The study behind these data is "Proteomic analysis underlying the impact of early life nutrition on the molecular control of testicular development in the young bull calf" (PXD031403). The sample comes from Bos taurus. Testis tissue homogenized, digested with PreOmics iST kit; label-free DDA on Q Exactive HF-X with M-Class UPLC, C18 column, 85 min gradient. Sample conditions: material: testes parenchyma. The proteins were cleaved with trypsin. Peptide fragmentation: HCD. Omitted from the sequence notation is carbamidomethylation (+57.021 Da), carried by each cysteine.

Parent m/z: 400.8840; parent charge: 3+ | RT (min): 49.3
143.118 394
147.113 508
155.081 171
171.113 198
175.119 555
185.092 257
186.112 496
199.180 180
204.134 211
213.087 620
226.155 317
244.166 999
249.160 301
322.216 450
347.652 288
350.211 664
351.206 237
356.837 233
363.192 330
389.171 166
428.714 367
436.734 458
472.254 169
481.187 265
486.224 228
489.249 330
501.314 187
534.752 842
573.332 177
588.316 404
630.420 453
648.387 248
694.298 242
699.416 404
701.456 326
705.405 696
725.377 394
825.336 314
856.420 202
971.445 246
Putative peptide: GSALHEAALFGK
Probability correct: 90%
Chemical formula: C54H85N15O16
Matched intensity: 10%
Cleavages seen: 4 of 11
Precursor neutral mass: 1199.630 Da
Order not fixed by the main ion series: G1-L4, H5-L9
Peak assignments: 147.11 y1+, 204.13 y2+, 351.21 y3+, 436.73 y8++
Likely co-fragmented peptide: MPDMHVNMPK [z=3] - 244.17 y2+, 489.25 y4+, 588.32 y5+, 725.38 y6+, 825.34 b7+, 856.42 y7+, 971.45 y8+